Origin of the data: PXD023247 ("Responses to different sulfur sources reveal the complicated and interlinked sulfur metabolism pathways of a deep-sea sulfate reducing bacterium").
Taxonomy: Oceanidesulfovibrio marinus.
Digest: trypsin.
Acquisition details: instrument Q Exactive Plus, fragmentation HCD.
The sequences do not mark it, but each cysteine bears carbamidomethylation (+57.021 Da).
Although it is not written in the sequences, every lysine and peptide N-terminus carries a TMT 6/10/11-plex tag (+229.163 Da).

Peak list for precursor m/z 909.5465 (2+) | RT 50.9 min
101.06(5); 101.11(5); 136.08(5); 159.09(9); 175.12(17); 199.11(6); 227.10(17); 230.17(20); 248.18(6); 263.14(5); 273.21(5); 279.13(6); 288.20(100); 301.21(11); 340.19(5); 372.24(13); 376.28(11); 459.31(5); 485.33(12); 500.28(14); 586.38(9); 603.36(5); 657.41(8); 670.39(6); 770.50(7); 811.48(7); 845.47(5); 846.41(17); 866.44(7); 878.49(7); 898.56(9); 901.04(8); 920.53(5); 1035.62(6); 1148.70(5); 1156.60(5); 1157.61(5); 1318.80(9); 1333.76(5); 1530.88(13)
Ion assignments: 175.12 (y1), 288.20 (y2), 500.28 (y4), 670.39 (y6), 920.53 (y8), 1333.76 (y12), 301.21 (b1), 372.24 (b2), 485.33 (b3), 586.38 (b4), 657.41 (b5), 770.50 (b6), 898.56 (b7), 1035.62 (b8), 1148.70 (b9), 603.36 (b10++), 1318.80 (b11), 1530.88 (b13), 273.21 (a1), 901.04 (p-NH3++), 230.17 (intact tag)
Sequence: AALTALQHLGIPDIR
Confidence: high
Competing matches: none
Modifications: only the fixed ones; Molecular formula: C79[13C]4H141N22[15N]O22; Monoisotopic mass: 1817.0726 Da; Precursor mass error: +3.2 ppm; Matched intensity: 67%; Bonds covered: 13 of 14; Protein's organism: Oceanidesulfovibrio marinus; Measured neutral mass: 1817.078 Da; Order not fixed by the main ion series: P12-D13